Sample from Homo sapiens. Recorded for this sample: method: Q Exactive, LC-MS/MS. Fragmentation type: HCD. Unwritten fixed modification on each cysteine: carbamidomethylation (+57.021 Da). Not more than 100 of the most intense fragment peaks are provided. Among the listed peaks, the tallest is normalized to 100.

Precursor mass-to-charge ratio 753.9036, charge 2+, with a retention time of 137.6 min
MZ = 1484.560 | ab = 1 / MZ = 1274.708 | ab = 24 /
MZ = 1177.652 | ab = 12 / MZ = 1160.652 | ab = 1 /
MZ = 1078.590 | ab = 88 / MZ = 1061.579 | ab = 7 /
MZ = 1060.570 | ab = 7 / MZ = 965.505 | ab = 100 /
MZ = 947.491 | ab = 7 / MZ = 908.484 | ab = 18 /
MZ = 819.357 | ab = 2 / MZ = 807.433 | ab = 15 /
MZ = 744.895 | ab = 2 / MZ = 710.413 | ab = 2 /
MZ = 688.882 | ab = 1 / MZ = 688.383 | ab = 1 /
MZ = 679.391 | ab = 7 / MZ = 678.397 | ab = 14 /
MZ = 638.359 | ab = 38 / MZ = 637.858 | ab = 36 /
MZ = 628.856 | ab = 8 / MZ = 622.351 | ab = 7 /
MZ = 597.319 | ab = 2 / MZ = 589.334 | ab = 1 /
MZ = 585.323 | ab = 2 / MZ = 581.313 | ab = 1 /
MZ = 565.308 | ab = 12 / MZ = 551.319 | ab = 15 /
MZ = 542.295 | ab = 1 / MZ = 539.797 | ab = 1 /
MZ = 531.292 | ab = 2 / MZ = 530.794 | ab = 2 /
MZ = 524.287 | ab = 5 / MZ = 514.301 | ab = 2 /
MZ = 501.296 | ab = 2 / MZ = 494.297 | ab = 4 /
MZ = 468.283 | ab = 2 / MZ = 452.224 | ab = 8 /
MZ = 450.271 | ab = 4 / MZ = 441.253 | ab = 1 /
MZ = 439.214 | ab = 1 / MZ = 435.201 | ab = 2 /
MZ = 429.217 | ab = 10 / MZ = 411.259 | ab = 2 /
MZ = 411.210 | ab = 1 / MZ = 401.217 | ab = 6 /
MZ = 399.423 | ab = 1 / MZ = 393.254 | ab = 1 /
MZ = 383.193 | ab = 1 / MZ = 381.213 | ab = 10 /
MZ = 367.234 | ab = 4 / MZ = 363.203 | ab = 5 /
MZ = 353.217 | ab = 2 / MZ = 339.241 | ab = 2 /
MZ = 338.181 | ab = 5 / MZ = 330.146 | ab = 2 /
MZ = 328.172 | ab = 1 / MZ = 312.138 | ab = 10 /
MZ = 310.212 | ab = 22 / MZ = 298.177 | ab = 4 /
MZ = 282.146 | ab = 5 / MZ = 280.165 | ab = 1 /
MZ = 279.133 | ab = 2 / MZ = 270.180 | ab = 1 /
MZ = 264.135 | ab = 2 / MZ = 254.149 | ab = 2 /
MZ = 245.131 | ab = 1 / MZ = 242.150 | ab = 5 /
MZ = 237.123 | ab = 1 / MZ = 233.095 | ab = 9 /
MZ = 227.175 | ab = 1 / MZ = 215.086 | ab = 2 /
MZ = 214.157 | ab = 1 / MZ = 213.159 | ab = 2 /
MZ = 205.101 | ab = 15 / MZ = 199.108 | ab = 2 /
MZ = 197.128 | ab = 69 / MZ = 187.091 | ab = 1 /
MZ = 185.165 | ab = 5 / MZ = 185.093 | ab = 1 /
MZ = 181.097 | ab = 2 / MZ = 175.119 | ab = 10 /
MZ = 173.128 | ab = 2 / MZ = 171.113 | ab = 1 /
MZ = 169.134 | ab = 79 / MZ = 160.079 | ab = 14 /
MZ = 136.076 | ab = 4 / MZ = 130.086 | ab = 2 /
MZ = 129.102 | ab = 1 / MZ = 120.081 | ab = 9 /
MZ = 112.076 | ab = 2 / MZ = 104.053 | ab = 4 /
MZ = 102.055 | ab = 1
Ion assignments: [(175.119, "y1"), (338.181, "y2"), (452.224, "y3"), (565.308, "y4"), (678.397, "y5"), (807.433, "y6"), (908.484, "y7"), (965.505, "y8"), (1078.590, "y9"), (539.797, "y9^2"), (1177.652, "y10"), (589.334, "y10^2"), (1274.708, "y11"), (637.858, "y11^2"), (688.383, "y12^2"), (233.095, "b2"), (330.146, "b3"), (429.217, "b4"), (542.295, "b5"), (435.201, "y3-17"), (947.491, "y8-18"), (1060.570, "y9-18"), (530.794, "y9-18^2"), (628.856, "y11-18^2"), (215.086, "b2-18"), (312.138, "b3-18"), (411.210, "b4-18"), (524.287, "b5-18"), (581.313, "b6-18"), (205.101, "a2"), (744.895, "parent-18^2"), (169.134, "internal PV-28"), (171.113, "internal LG"), (181.097, "internal TP-18"), (185.165, "internal VL-28"), (197.128, "internal PV"), (199.108, "internal TP"), (213.159, "internal VL"), (227.175, "internal II"), (270.180, "internal VLG"), (280.165, "internal TPV-18"), (298.177, "internal TPV"), (310.212, "internal PVL"), (367.234, "internal PVLG"), (411.259, "internal TPVL"), (468.283, "internal PVLGT"), (597.319, "internal PVLGTE"), (102.055, "E immonium"), (104.053, "M immonium"), (136.076, "Y immonium"), (531.292, "y9-18^2 isotope"), (638.359, "y11^2 isotope"), (688.882, "y12^2 isotope"), (1061.579, "y9-18 isotope")]
Candidate: MTPVLGTEIINYR
Confidence: 99%
PTMs: none; Molecular formula: C67H111N17O20S; Error: +1.0 ppm; Share of listed intensity explained: 84%; Source protein: Gephyrin (GPHN, Q9NQX3); Observed mass: 1505.793 Da; Order not fixed by the main ion series: none